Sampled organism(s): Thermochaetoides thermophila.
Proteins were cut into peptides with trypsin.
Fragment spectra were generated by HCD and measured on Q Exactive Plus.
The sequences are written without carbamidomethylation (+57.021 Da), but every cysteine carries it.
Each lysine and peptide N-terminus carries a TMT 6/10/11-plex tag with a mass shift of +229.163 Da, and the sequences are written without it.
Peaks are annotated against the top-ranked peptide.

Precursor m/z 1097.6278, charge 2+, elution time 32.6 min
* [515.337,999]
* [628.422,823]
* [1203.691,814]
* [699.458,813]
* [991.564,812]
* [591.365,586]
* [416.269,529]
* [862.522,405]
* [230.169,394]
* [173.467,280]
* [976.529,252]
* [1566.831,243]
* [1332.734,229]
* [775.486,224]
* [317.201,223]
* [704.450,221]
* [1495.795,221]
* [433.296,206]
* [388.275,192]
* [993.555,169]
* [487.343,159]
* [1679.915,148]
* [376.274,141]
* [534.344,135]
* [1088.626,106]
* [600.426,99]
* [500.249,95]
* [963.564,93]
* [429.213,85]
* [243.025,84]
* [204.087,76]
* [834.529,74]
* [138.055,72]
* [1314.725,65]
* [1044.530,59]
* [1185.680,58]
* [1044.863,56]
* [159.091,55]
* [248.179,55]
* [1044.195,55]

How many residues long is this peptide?
Number of residues: 16.

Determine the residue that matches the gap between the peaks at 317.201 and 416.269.
The gap amounts to 99.068; the matching residue is valine (V) at residue mass 99.068.

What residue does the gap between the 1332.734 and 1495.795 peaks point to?
It works out to 163.061, which fits tyrosine (Y) (residue mass 163.063).

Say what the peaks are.
515.337,b3+
628.422,b4+
1203.691,y9+
699.458,b5+
991.564,b7+
591.365,y4+
416.269,b2+
862.522,b6+
230.169,intact tag
976.529,y7-NH3+
1566.831,y12+
1332.734,y10+
775.486,y6+
317.201,b1+
704.450,y5+
1495.795,y11+
433.296,y2+
388.275,a2+
993.555,y7+
487.343,a3+
1679.915,y13+
376.274,y1+
534.344,y3+
1088.626,b8+
600.426,a4+
500.249,PIW[+31.9898]A internal
963.564,a7+
429.213,PIW[+31.9898] internal
834.529,a6+
1314.725,y10-H2O+
1185.680,y9-H2O+
159.091,W immonium

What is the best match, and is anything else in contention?
SVVIAYEPIW[+31.9898]AIGTGK
Estimated confidence: fairly confident
Also possible: none close

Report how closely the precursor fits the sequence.
That is an error of -1.8 ppm, since the calculated m/z is 1097.6298.

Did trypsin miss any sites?
No missed sites.

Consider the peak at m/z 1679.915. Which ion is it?
m/z 1679.915 represents y13+, namely the last 13 residues (IAYEPIWAIGTGK), charge 1+.